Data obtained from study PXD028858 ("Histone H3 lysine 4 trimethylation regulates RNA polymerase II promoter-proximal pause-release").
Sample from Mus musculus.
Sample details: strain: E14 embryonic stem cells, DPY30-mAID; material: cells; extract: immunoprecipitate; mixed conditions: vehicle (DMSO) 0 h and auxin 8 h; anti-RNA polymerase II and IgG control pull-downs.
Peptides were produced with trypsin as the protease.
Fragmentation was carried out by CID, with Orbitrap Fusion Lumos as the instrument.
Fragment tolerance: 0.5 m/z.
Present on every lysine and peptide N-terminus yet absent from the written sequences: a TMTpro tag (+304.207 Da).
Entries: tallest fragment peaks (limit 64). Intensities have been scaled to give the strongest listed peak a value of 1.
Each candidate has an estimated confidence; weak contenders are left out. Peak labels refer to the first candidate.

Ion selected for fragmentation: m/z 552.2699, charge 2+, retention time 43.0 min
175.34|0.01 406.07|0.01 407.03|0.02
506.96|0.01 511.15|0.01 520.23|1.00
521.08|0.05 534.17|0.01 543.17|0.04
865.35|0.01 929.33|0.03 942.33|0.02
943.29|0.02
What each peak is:
* 929.33 = b6+
* 543.17 = precursor-H2O++
Suggested sequence: TM[+15.9949]SSSDR
ID confidence: probable
Elemental formula: C36[13C]7H75N11[15N]2O18S; Precursor error: +0.3 ppm; Intensity explained: 5%; Bonds covered: 1 of 6; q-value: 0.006; Species: Mus musculus; Precursor neutral mass: 1102.525 Da